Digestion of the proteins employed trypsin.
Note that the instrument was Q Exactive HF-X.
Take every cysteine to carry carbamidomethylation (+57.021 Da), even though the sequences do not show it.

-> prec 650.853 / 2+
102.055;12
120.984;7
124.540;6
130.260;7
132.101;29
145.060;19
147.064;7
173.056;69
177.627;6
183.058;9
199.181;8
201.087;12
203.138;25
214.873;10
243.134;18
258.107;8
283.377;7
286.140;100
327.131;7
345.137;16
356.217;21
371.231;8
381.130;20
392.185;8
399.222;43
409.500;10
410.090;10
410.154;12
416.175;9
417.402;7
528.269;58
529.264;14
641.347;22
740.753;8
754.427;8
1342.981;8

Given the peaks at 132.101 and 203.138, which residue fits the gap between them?
Peak-to-peak difference 71.037; matches alanine (A), residue mass 71.037.

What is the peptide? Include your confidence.
(carb)-ELIEIISGAEAL, 0.90

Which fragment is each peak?
102.06 = E immonium | 132.10 = y1+ | 145.06 = a1+ | 173.06 = b1+ | 201.09 = internal AE | 203.14 = y2+ | 243.13 = internal IE | 258.11 = internal GAE | 286.14 = b2+ | 345.14 = internal SGAE | 356.22 = internal LIE | 371.23 = a3+ | 399.22 = b3+ | 528.27 = b4+ | 529.26 = y6-H2O+ | 641.35 = b5+ | 754.43 = b6+

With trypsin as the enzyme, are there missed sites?
The peptide contains none.

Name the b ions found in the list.
b1, b2, b3, b4, b5 and b6.

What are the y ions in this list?
y1 and y2.

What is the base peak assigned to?
m/z 286.140, ion b2+, the first 2 residues (EL), charge 1+.